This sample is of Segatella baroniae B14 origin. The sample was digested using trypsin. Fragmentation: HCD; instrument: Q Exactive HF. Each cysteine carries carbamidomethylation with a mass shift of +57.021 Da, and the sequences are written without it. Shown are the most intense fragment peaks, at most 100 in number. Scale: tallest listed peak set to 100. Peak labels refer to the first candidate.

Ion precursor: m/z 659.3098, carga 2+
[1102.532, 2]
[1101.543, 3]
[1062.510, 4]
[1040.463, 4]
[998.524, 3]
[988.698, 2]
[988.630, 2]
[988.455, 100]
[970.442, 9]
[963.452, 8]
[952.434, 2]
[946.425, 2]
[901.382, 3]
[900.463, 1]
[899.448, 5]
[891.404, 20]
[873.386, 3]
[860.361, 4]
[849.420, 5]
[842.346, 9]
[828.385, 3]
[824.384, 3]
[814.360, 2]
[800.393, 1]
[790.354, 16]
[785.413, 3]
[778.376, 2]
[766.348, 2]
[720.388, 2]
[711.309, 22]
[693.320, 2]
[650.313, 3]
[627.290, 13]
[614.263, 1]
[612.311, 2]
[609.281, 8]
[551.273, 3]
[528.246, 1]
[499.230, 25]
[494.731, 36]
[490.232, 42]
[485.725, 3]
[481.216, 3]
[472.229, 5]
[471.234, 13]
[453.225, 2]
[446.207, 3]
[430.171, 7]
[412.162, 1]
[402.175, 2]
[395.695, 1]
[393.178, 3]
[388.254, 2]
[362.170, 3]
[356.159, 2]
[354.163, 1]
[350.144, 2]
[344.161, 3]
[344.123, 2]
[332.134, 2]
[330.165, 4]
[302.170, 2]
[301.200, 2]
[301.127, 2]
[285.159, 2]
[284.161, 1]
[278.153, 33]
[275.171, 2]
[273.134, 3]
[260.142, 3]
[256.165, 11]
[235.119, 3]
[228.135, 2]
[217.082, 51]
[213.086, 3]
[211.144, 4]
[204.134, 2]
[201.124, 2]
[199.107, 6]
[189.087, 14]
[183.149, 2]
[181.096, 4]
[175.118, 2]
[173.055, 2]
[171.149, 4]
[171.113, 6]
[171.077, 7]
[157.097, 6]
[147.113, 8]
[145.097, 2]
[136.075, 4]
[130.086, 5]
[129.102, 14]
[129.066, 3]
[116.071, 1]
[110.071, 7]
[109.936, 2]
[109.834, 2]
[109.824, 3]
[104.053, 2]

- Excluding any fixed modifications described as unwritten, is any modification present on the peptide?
  Nope.

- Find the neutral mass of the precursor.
  From (m/z − 1.00728) × 2 we get 1316.605 Da.

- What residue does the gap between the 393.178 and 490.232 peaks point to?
  Gap: 97.054 | Match: proline (P) | Residue mass: 97.053

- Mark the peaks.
  147.113 is y1 +K; 278.153 is y2 +M; 393.178 is y3 +D; 490.232 is y4 +P; 627.290 is y5 +H; 790.354 is y6 +Y; 891.404 is y7 +T; 446.207 is y7^2+; 988.455 is y8 +P; 494.731 is y8^2+; 1101.543 is y9 +I; 551.273 is y9^2+; 217.082 is b2 +TD; 330.165 is b3 +I; 828.385 is b7; 1040.463 is b9 +PD; 129.102 is y1-18; 130.086 is y1-17; 260.142 is y2-18; 609.281 is y5-18; 873.386 is y7-18; 970.442 is y8-18; 485.725 is y8-18^2+; 189.087 is a2; 302.170 is a3; 800.393 is a7; 171.113 is int(PT-28); 181.096 is int(PT-18); 183.149 is int(IP-28); 199.107 is int(PT); 211.144 is int(IP); 213.086 is int(PD); 235.119 is int(HP); 273.134 is int(YH-28); 301.127 is int(YH); 344.161 is int(PTY-18); 350.144 is int(HPD); 362.170 is int(PTY); 402.175 is int(TYH); 499.230 is int(PTYH); 711.309 is int(PTYHPD); 104.053 is Imm-M; 110.071 is Imm-H; 136.075 is Imm-Y

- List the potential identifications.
  * TDIPTYHPDMK 99%
Likely interfering peptide: GVVVNAQDM(ox)LAGK, 2+, precursor 659.34. Ions: 157.097 is b2; 204.134 is y2; 256.165 is b3; 275.171 is y3; 388.254 is y4; 650.313 is y6; 778.376 is y7; 963.452 is y9